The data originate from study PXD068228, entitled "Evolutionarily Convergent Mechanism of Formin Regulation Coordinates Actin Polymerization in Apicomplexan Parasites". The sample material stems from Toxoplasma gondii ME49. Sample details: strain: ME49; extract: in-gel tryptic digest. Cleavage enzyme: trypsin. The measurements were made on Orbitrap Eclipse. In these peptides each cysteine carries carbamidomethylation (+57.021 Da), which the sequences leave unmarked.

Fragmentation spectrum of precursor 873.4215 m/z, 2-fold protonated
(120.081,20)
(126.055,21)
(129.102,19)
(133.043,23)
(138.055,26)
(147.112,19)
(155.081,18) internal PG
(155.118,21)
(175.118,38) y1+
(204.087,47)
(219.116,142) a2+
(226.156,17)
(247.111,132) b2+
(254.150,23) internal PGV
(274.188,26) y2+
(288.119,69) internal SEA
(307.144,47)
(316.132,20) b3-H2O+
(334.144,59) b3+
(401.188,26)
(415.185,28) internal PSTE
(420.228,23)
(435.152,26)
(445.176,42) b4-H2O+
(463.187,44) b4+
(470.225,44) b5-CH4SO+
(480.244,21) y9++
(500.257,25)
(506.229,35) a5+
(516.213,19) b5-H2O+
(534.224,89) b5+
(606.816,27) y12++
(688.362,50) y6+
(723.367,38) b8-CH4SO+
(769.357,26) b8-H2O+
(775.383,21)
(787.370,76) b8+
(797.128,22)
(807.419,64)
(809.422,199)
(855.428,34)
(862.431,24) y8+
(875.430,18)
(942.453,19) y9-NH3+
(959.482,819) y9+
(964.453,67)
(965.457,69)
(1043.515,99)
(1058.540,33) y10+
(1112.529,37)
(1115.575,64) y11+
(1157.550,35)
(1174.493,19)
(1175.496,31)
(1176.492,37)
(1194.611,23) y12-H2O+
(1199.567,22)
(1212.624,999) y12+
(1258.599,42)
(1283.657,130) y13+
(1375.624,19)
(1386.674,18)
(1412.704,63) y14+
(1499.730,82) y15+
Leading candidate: M(ox)VSEAPGVPSSPSTEVR (secure, 99%)
Formula: C72H120N20O28S | Precursor mass error: -1.0 ppm | Cleavages seen: 11 of 16 | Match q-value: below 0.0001 | Taxon: Toxoplasma gondii | Measured neutral mass: 1744.828 Da | Residues the ladder does not order: M1-V2, P12-E15